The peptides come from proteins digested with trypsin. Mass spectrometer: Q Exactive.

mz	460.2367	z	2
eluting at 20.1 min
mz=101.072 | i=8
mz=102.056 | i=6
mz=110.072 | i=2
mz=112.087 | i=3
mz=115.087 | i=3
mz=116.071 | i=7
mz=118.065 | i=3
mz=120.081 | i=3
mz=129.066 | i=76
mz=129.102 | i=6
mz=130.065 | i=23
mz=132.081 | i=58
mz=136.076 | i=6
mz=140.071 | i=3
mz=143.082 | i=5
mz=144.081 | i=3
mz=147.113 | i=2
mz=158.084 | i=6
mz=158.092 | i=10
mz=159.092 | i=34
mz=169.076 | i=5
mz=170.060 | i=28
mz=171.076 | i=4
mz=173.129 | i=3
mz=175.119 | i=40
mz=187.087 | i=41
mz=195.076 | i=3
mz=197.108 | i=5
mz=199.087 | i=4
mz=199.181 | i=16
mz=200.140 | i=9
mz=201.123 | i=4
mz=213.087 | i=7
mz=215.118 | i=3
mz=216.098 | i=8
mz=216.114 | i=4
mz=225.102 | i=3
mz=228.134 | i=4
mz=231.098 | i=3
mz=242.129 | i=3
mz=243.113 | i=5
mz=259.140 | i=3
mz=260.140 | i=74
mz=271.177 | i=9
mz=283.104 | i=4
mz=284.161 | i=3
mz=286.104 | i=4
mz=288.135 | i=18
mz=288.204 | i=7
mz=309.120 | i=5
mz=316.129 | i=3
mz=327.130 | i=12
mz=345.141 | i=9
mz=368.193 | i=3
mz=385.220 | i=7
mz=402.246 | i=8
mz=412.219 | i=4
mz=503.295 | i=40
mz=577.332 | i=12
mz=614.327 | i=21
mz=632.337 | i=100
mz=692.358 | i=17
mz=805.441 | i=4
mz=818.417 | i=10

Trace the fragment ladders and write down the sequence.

Precursor: m/z 460.2367; charge: 2+; neutral mass: 918.459 Da.

For the y series, read from the C-terminus and start from water plus a proton (19.018):
y1 175.119: +156.101 = R
y2 288.204: +113.085 = L/I
y3 402.246: +114.042 = N
y4 503.295: +101.049 = T
y5 632.337: +129.042 = E
y6 818.417: +186.080 = W
The gap from the last y ion to the whole peptide (MH+) is 101.05, which corresponds to T

With a calculated mass of 918.456 Da, TWETNIR is the matched peptide. The mass differences alone cannot distinguish L from I.

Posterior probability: 0.99
Fragment annotation: imm(E) 102.056; imm(R-17) 112.087; y1-17 158.092; imm(W) 159.092; y1 175.119; int(NI-28) 200.140; int(ET-18) 213.087; int(TN) 216.098; int(NI) 228.134; int(ET) 231.098; a2 260.140; y2-17 271.177; b2 288.135; y2 288.204; int(WE) 316.129; int(ETN-18) 327.130; int(ETN) 345.141; y3-17 385.220; y3 402.246; y4 503.295; y5-18 614.327; y5 632.337; y6 818.417